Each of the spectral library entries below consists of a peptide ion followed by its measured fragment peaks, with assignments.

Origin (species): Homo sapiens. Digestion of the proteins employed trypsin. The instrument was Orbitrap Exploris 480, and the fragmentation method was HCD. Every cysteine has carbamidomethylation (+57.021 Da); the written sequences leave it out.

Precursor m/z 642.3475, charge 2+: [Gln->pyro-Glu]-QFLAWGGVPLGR
120.081 249 imm F
129.103 56
130.065 32
130.086 14
132.081 31
136.076 48
143.118 17
147.113 25
157.134 17
158.092 14 y1-NH3
159.092 320 imm W
175.119 94 y1
183.149 22 int PL-CO
187.087 31
201.123 22
211.144 20 int PL
218.150 16
228.588 27
230.129 39 int AW-CO
232.141 30 y2
245.127 13
258.090 19
258.124 53 int AW
288.134 16
298.118 16
301.130 38 int WGG
316.128 18
339.166 13
344.197 85 a3
357.159 20
372.192 457 b3
382.246 23
412.725 56 y8-NH3++
415.234 18 a4
424.262 15
425.250 80 y4-NH3
442.277 421 y4
443.229 173 b4
528.223 21
541.345 35 y5
586.331 41
598.366 136 y6
601.313 22 a5
627.291 28
629.308 106 b5
639.370 15
655.388 999 y7
686.329 54 b6
714.391 13
732.331 15
733.331 16
740.378 14
743.353 17 b7
775.419 14
803.365 13
804.367 24
841.468 424 y8
867.360 13
868.362 23
890.451 32
912.506 72 y9
967.435 13
1037.521 28
1184.579 16
Assignment confidence: 0.99

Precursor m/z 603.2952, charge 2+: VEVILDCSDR
120.081 21
129.103 21
130.087 12
133.043 13 imm C(cam)
136.076 18
147.113 16
158.093 14 y1-NH3
175.119 202 y1
183.113 37
185.165 157 int VI-CO
199.181 23 int IL-CO
201.124 464 a2
211.108 10 b2-H2O
213.160 81 int VI
227.176 14 int IL
229.119 999 b2
245.125 11
276.066 10 int DC
290.146 12 y2
326.245 12 int VIL
328.187 310 b3
342.203 47 int EVI
360.153 11 y3-NH3
377.178 27 y3
383.163 17 y6++
389.150 10 int LDC
413.276 32 a4
441.271 42 b4
455.286 11 int EVIL
458.748 14
488.319 38
520.184 19 y4-NH3
537.209 284 y4
586.323 10
635.210 26 y5-NH3
652.236 403 y5
748.294 25 y6-NH3
765.320 856 y6
861.378 17 y7-NH3
878.404 688 y7
916.489 18
959.463 10 y8-H2O
960.459 11 y8-H2O iso1
977.472 628 y8
1088.506 31 y9-H2O
1106.515 118 y9
Assignment confidence: 0.99

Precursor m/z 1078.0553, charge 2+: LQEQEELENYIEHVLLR
120.081 210
129.102 86
131.118 280
175.119 380 y1
225.124 169 b2-NH3
240.098 160 int QE-H2O
241.064 195
241.081 90 int EE-H2O
242.150 597 b2
258.108 246 int QE
259.092 73 int EE
276.135 74
278.153 102
288.203 152 y2
332.161 95
369.140 200 int EQE-H2O
370.106 659
371.193 240 b3
387.152 123 int EQE
388.219 74
401.287 375 y3
413.148 111
441.144 999
443.144 86
482.224 80 b4-NH3
498.183 137
499.250 94 b4
500.355 230 y4
554.227 271
611.266 90 b5-NH3
628.292 120 b5
637.414 486 y5
740.313 86 b6-NH3
757.335 119 b6
766.456 469 y6
879.541 351 y7
884.455 84 y14-NH3++
948.980 96
957.485 94 y15++
1013.004 97 y16-NH3++
1042.605 353 y8
1061.038 84
1069.547 145 p-NH3++
1070.529 109
1156.646 670 y9
1169.542 73
1170.048 114
1202.046 168
1207.578 116
1267.684 82 y10-H2O
1268.684 102 y10-H2O iso1
1285.689 783 y10
1398.774 601 y11
1480.735 167
1509.815 77 y12-H2O
1510.803 91
1527.816 498 y12
1639.861 87
1656.863 386 y13
1754.813 97 b14
1784.915 156 y14
1896.943 80 y15-NH3
1913.957 212 y15
1914.960 284 y15 iso1
Assignment confidence: 0.99

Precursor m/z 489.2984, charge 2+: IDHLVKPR
129.103 227
130.087 33
131.071 28
136.076 40
138.067 27
147.077 20
147.113 40
156.077 75
157.109 23 y1-H2O
158.093 15 y1-NH3
175.119 160 y1
183.113 30
186.125 19
197.129 18
201.124 58 a2
223.156 121 int HL-CO
225.099 28 int DH-CO
228.579 22
229.119 49 b2
236.066 32
244.129 33
251.151 190 int HL
253.094 178 int DH
255.146 71 y2-NH3
258.146 17
272.172 161 y2
281.089 68
306.714 25 y5++
320.172 20
332.210 20
338.183 33 a3
348.167 151 b3-H2O
350.220 18 int HLV
366.178 535 b3
375.243 985 y6++
380.236 18
383.241 18 y3-NH3
394.173 33
400.267 297 y3
400.986 15
415.241 21
423.752 121 y7-H2O++
432.757 366 y7++
449.786 21
451.268 64 a4
461.252 43 b4-H2O
465.248 26 int DHLV
471.288 24
479.262 121 b4
480.295 273 p-H2O++
482.308 38 y4-NH3
499.336 999 y4
550.336 18 a5
578.330 60 b5
595.393 45 y5-NH3
612.420 945 y5
665.317 20
733.315 61
736.355 29
749.479 218 y6
749.561 14
764.364 15
830.438 24
864.507 127 y7
Assignment confidence: 0.99

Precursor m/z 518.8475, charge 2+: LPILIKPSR
120.081 226
129.055 42
129.066 22
129.103 173
130.086 48
131.071 82
133.061 25
136.076 190
141.103 28
147.113 60
149.045 36
149.081 56
158.093 26 y1-NH3
159.113 154
175.119 156 y1
178.053 22
181.097 26
183.150 522 a2
185.093 23 int PS
187.108 27
199.181 64 int IL-CO
201.124 166
207.113 41
211.144 639 b2
219.149 36
223.118 21
227.175 65 int IL
228.580 48
229.118 36
231.098 24
233.165 21
242.186 21 int IK
258.145 27
281.053 47
299.062 73
300.696 28 y5++
306.219 23 b3-H2O
324.229 373 b3
342.177 24 y3-NH3
357.238 227 y6++
359.204 261 y3
386.203 24
402.246 28
409.318 94 a4
413.779 134 y7++
415.036 26
418.770 22
437.312 172 b4
462.306 999 y8++
487.299 408 y4
509.759 21
509.842 55 p-H2O++
550.395 39 b5
583.394 22
600.383 596 y5
628.304 28
645.333 53
669.372 42
713.467 974 y6
791.372 21
808.393 112
826.551 609 y7
829.404 26
923.605 175 y8
Assignment confidence: 0.99